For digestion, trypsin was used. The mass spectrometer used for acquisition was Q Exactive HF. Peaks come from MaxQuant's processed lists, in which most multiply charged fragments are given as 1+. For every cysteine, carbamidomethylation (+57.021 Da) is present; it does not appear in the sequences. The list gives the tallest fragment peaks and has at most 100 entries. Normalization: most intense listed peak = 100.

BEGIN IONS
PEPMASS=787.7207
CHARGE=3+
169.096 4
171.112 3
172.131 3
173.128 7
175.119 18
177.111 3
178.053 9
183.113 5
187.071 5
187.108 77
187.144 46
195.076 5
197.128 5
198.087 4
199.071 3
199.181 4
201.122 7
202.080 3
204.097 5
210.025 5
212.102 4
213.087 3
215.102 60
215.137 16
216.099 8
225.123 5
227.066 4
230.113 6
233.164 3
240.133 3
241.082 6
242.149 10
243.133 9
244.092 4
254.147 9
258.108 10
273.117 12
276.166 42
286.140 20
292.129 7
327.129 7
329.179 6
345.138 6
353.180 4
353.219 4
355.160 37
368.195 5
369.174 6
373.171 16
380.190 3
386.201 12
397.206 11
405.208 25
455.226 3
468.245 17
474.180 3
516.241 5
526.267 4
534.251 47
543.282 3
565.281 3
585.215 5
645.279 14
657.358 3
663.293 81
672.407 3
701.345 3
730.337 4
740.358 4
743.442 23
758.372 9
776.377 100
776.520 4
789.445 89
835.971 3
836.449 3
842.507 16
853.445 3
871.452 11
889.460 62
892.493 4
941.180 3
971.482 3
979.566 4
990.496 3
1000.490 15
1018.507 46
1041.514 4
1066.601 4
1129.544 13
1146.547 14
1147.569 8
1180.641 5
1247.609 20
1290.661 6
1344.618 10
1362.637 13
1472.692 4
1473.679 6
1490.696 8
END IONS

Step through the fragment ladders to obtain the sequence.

Precursor: m/z 787.7207; charge: 3+; neutral mass: 2360.140 Da.

The y series goes from the C-terminus, and its starting value is water plus a proton (19.018):
y1 175.119: +156.101 = R
y2 276.166: +101.047 = T
y3 405.208: +129.042 = E
y4 534.251: +129.043 = E
y5 663.293: +129.042 = possibly E
y6 776.377: +113.084 = L/I
y7 889.460: +113.083 = L/I
y8 1018.507: +129.047 = E
y10 1247.609: +229.102 = a gap (could be Q + T, in either order)
y11 1362.637: +115.028 = D
y12 1490.696: +128.059 = Q
Final y -> MH+: 870.45 = a gap, left open

Reading from the N-terminal end, the b series starts at a proton (1.007):
b2 215.102: +214.095 = a gap (could be D + V, in either order)
b3 286.140: +71.038 = A
b4 373.171: +87.031 = S
b6 543.282: +170.111 = a gap (could be A + V, or G + L/I, in either order)
b8 758.372: +215.090 = a gap (could be N + T, or Q + S, in either order)
b9 871.452: +113.080 = L/I
b 1472.692: +601.240 = a gap, left open

Combined: {214.095}AS{170.111}{215.090}LQD{229.102}ELL{129.042}EETR. These steps give only the mass of each gap. Each L may be isoleucine.

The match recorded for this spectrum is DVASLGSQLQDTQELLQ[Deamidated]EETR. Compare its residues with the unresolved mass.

214.095 Da is DV, whose residues add up to 214.095.
170.111 Da is LG, whose residues add up to 170.106.
215.090 Da is SQ, whose residues add up to 215.091.
229.102 Da is TQ, whose residues add up to 229.106.
129.042 Da is Q[Deamidated], whose residues add up to 129.043.
The peptide's calculated mass is 2360.134 Da.

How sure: 99%
Identified fragments:
  175.119 y1 +R
  276.166 y2 +T
  405.208 y3 +E
  534.251 y4 +E
  663.293 y5 +Q[Deamidated]
  776.377 y6 +L
  889.460 y7 +L
  1018.507 y8 +E
  1247.609 y10 +TQ
  1362.637 y11 +D
  1490.696 y12 +Q
  215.102 b2 +DV
  286.140 b3 +A
  373.171 b4 +S
  543.282 b6 +LG
  758.372 b8 +SQ
  871.452 b9 +L
  1472.692 b14
  516.241 y4-H2O
  645.279 y5-H2O
  1000.490 y8-H2O
  1129.544 y9-NH3
  1344.618 y11-H2O
  1473.679 y12-NH3
  355.160 b4-H2O
  468.245 b5-H2O
  740.358 b8-H2O
  853.445 b9-H2O
  187.108 a2
  171.112 int VA
  173.128 int SL-CO
  183.113 int SL-H2O
  198.087 int SQ-H2O
  201.122 int SL
  212.102 int TQ-H2O
  215.137 int EL-CO
  216.099 int SQ
  225.123 int EL-H2O
  230.113 int TQ
  242.149 int QL
  243.133 int EL
  244.092 int QD
  258.108 int QE
  273.117 int GSQ
  327.129 int QDT-H2O
  329.179 int SQL
  345.138 int QDT
  386.201 int LGSQ
  474.180 int DTQE